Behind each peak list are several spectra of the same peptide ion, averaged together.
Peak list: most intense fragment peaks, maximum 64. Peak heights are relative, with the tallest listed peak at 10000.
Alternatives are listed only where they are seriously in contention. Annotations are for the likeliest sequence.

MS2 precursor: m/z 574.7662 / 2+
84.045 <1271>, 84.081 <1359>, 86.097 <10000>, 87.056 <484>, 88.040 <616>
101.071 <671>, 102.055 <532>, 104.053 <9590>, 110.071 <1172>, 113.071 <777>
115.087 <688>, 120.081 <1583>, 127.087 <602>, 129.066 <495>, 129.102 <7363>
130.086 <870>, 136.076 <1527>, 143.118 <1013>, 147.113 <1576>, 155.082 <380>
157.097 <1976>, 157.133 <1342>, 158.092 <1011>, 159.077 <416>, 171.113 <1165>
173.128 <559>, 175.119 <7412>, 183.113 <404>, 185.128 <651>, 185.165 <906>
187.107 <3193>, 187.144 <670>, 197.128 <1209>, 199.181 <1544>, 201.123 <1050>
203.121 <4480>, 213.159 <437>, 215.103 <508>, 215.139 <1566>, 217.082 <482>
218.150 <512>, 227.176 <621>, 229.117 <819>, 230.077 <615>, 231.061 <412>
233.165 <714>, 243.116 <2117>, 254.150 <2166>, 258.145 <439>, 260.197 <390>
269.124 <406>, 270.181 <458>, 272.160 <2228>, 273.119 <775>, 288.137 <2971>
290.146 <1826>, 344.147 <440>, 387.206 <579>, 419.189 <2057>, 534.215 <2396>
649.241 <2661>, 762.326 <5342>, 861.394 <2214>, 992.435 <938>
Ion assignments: 175.119 [y1 +R], 290.146 [y2 +D], 419.189 [y3 +E], 534.215 [y4 +D], 649.241 [y5 +D], 762.326 [y6 +L], 861.394 [y7 +V], 992.435 [y8 +M], 157.097 [b2 +GV], 288.137 [b3 +M], 387.206 [b4 +V], 158.092 [y1-17], 273.119 [y2-17], 129.102 [a2], 185.165 [int(VL-28)], 201.123 [int(LD-28)], 213.159 [int(VL)], 229.117 [int(LD)], 231.061 [int(DD)], 344.147 [int(LDD)], 84.045 [immonium E-18], 86.097 [immonium L/I], 88.040 [immonium D], 102.055 [immonium E], 104.053 [immonium M]
Suggested sequence: GVMVLDDEDR
Probability correct: 0.99
Other candidates: none close
Molecular formula: C46H77N13O19S
Calculated mass: 1147.5179 Da
Explained intensity: 61%
From protein: 3,4-dihydroxy-2-butanone 4-phosphate synthase (ribB, P0A7J0)
Location: 28-37
Order not fixed by the main ion series: G1-V2

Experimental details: This one is from Escherichia coli. Peptide fragmentation: HCD.